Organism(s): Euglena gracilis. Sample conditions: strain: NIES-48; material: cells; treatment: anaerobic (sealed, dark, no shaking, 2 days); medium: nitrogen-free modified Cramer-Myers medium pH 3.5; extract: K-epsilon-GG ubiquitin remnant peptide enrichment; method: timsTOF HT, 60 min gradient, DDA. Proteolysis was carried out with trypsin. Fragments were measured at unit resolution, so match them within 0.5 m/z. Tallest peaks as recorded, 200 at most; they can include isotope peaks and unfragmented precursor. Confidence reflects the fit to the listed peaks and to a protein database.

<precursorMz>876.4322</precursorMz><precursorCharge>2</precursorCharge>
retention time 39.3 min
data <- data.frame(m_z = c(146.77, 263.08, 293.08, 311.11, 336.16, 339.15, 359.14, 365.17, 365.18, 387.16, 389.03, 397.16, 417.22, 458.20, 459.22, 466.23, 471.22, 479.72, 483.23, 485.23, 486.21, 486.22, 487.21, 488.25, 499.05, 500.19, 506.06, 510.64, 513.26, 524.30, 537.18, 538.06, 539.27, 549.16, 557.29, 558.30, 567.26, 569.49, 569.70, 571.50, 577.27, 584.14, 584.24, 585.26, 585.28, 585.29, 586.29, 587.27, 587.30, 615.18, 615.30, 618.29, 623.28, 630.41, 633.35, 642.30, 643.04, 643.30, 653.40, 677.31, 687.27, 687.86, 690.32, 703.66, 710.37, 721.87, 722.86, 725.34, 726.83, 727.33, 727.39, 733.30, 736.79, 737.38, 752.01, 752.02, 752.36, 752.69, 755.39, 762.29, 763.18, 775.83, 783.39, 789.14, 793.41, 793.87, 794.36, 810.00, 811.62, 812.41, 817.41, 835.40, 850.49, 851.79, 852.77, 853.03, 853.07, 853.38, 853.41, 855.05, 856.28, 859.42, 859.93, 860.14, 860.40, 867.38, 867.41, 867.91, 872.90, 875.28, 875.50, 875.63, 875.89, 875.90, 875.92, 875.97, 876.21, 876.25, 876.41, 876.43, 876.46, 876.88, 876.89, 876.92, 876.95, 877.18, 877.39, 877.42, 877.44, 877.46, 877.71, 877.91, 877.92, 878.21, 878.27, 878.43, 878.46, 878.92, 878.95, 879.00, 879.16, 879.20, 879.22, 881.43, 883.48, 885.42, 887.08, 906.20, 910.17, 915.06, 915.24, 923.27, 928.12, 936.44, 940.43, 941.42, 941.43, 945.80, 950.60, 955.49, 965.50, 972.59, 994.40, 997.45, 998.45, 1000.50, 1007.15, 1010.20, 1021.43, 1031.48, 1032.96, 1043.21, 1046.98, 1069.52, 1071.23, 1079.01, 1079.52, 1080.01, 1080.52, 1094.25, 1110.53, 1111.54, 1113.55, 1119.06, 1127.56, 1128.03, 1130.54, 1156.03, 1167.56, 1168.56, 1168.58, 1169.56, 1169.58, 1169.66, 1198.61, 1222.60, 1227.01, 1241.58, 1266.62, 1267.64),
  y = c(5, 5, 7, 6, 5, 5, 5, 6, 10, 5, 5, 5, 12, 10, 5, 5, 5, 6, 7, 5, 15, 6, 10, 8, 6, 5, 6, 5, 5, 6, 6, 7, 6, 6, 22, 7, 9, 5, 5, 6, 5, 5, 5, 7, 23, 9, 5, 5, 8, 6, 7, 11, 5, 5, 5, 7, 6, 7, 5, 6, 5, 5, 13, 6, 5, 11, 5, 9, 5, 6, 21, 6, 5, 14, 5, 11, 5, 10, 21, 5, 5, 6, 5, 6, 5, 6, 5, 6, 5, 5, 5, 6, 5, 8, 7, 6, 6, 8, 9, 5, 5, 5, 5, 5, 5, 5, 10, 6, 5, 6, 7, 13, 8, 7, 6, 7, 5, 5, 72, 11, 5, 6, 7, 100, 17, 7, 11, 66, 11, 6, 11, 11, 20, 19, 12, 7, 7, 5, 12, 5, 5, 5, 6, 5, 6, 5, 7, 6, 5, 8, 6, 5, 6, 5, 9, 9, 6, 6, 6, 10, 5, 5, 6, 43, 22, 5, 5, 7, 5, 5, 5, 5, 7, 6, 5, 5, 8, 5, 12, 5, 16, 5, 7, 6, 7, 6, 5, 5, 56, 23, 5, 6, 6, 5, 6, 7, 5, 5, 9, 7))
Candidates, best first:
1) LGEWVGLGSYDSAGNVK [99%]
Modified residues: none; Theoretical neutral mass: 1750.8526 Da; Error: -1.6 ppm; Matched intensity: 21%; Bond coverage: 9 of 16; Order not shown by the fragments: L1-W4, D11-S12, G14-K17
Peak assignments: 417.22 y4; 458.20 a4; 486.21 b4; 488.25 y5; 557.29 a5 or y6-H2O; 567.26 b5-H2O; 585.28 b5; 642.30 b6; 690.32 y7; 737.38 b7-H2O; 755.39 b7; 853.41 y8; 867.41 precursor-H2O++; 881.43 b9-H2O; 940.43 y9; 997.45 y10; 998.45 y10 isotope; 1110.53 y11; 1111.54 y11 isotope; 1167.56 y12; 1168.56 y12 isotope; 1266.62 y13; 1267.64 y13 isotope